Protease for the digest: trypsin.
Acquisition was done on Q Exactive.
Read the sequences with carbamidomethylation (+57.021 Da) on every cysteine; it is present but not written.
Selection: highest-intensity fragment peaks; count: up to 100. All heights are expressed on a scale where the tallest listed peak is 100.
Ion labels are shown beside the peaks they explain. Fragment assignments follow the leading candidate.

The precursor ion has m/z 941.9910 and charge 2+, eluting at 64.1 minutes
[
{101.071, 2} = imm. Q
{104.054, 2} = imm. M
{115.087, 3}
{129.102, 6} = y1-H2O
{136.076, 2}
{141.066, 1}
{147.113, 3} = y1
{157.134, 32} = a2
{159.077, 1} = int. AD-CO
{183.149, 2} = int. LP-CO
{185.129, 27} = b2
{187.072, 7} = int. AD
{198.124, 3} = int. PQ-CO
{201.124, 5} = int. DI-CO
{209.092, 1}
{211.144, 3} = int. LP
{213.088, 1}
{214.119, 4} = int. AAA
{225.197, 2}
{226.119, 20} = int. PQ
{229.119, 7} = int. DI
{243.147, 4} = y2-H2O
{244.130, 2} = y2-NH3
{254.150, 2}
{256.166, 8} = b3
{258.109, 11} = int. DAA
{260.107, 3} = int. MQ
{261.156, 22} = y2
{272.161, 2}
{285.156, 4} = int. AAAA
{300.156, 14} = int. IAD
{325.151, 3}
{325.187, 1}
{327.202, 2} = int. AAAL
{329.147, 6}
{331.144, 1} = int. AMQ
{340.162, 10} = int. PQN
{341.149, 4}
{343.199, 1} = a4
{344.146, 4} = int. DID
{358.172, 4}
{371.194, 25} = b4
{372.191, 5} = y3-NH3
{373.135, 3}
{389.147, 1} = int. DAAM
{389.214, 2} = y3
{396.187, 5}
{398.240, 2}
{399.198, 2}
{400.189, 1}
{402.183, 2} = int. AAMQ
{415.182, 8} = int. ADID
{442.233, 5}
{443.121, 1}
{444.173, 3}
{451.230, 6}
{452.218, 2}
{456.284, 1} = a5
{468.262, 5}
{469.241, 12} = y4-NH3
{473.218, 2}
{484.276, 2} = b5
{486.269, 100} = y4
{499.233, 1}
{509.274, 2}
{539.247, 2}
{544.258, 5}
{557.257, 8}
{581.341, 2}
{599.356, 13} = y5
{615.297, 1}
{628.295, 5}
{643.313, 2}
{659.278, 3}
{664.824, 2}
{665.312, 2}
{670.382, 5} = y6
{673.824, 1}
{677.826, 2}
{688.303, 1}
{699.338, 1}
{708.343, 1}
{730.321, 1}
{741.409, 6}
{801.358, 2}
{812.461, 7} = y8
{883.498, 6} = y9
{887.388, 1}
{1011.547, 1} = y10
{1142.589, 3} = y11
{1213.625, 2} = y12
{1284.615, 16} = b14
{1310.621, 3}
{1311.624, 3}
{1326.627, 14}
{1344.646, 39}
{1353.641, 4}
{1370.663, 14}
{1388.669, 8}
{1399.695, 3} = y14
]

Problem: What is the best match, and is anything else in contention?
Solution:
1) AIADIDAAMQAAAALPQNK 0.99

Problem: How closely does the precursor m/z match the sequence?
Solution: Against the calculated m/z of 941.9882, the error is +3.0 ppm.

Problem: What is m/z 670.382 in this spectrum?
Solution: The peak at m/z 670.382 is the ion y6, which here means the last 6 residues (ALPQNK), charge 1+.